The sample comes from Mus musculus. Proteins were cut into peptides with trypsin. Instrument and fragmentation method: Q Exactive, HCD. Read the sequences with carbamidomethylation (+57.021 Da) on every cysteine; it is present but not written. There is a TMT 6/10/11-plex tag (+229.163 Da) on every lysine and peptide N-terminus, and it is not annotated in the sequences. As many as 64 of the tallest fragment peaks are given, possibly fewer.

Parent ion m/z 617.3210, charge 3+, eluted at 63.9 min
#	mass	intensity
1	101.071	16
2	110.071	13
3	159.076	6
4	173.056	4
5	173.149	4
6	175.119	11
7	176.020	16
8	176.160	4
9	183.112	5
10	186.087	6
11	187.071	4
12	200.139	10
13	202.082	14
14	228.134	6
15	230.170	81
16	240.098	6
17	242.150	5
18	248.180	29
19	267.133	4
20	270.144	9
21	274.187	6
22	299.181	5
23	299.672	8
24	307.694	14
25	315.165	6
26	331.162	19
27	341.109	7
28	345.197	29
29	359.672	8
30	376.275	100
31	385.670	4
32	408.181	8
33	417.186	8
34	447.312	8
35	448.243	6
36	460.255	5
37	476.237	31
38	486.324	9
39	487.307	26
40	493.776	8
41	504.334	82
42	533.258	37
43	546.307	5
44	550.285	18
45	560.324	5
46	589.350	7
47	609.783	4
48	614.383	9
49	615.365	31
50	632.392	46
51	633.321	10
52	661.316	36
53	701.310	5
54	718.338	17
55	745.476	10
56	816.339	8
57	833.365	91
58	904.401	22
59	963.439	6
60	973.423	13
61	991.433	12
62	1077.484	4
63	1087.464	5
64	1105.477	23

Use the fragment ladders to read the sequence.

The 3+ precursor at m/z 617.3210 corresponds to a neutral mass of 1848.941 Da.

We read the y series from the C-terminus, starting from water plus a proton (19.018):
y1 376.275: +357.257 = K(+229.16)
y2 504.334: +128.059 = Q
y3 632.392: +128.058 = Q
y4 745.476: +113.084 = L/I
Step from the final y ion to the whole peptide (MH+): 1104.47 = a gap that this step does not resolve

The b ions, taken from the N-terminus, build up from a proton (1.007):
b1 345.197: +344.190 = D with the terminal +229.16
b2 476.237: +131.040 = M
b3 533.258: +57.021 = G
b4 661.316: +128.058 = Q
b5 718.338: +57.022 = G
b6 833.365: +115.027 = D
b7 904.401: +71.036 = A
b8 991.433: +87.032 = S
b9 1105.477: +114.044 = N

The peptide comes out as DMGQGDASNLQQK, calculated mass 1848.941 Da. Note that the steps do not separate L from I.

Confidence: near certain, 99%
Matched peaks:
  376.275 y1 +K
  504.334 y2 +Q
  632.392 y3 +Q
  745.476 y4 +L
  345.197 b1 +D
  476.237 b2 +M
  533.258 b3 +G
  661.316 b4 +Q
  718.338 b5 +G
  833.365 b6 +D
  904.401 b7 +A
  991.433 b8 +S
  1105.477 b9 +N
  486.324 y2-H2O
  487.307 y2-NH3
  614.383 y3-H2O
  615.365 y3-NH3
  701.310 b5-NH3
  816.339 b6-NH3
  973.423 b8-H2O
  1087.464 b9-H2O
  448.243 a2
  633.321 a4
  963.439 a8
  1077.484 a9
  159.076 int(AS)
  173.056 int(GD)
  186.087 int(GQ)
  187.071 int(DA)
  200.139 int(NL-CO)
  202.082 int(SN)
  228.134 int(NL)
  242.150 int(LQ)
  315.165 int(SNL)
  101.071 Imm-Q
  230.170 intact tag